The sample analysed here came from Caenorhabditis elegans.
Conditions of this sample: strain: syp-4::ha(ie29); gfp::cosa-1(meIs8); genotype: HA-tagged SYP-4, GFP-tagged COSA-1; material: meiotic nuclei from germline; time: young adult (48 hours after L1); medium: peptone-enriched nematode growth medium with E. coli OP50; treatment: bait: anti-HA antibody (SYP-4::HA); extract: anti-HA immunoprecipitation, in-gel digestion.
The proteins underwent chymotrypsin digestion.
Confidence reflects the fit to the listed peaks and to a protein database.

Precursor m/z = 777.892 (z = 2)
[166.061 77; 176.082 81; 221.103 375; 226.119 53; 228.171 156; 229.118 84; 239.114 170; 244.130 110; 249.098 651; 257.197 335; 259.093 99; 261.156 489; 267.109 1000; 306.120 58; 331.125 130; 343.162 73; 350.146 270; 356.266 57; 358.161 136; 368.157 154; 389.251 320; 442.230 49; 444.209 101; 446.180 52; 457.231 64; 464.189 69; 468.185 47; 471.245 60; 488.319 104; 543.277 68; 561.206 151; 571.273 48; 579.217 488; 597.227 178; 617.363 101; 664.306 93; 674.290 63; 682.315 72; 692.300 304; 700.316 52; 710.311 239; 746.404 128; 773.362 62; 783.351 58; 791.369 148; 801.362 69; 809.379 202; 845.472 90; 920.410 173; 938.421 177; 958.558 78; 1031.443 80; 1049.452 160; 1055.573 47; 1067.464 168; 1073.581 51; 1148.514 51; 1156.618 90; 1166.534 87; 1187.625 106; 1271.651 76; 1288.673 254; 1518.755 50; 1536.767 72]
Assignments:
m/z 261.156: y2 +KN
m/z 389.251: y3 +K
m/z 488.319: y4 +V
m/z 617.363: y5 +E
m/z 746.404: y6 +E
m/z 845.472: y7 +V
m/z 958.558: y8 +L
m/z 1073.581: y9 +D
m/z 1187.625: y10 +N
m/z 1288.673: y11 +T
m/z 267.109: b2 +EH
m/z 368.157: b3 +T
m/z 597.227: b5 +ND
m/z 710.311: b6 +L
m/z 809.379: b7 +V
m/z 938.421: b8 +E
m/z 1067.464: b9 +E
m/z 1166.534: b10 +V
m/z 244.130: y2-NH3
m/z 1055.573: y9-H2O
m/z 1271.651: y11-NH3
m/z 249.098: b2-H2O
m/z 350.146: b3-H2O
m/z 464.189: b4-H2O
m/z 579.217: b5-H2O
m/z 692.300: b6-H2O
m/z 791.369: b7-H2O
m/z 920.410: b8-H2O
m/z 1049.452: b9-H2O
m/z 1148.514: b10-H2O
m/z 239.114: a2
m/z 682.315: a6
m/z 228.171: VK internal
m/z 229.118: DL internal
m/z 257.197: KK internal
m/z 259.093: EE internal
m/z 331.125: TND internal
m/z 343.162: NDL internal
m/z 356.266: VKK internal
m/z 358.161: VEE internal
m/z 442.230: NDLV internal
m/z 444.209: TNDL internal
m/z 457.231: DLVE internal
m/z 468.185: HTND internal
m/z 471.245: LVEE internal
Top candidate: EHTNDLVEEVKKN - firm, 99%
Modifications: none | Theoretical neutral mass: 1553.7686 Da | Bond coverage: 10 of 12 | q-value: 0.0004 | Protein match: Enoyl-CoA hydratase domain-containing protein 3, mitochondrial (ech-2, D1MN80) | Position in protein: 285-297 | Protein's organism: Caenorhabditis elegans | Neutral mass: 1553.769 Da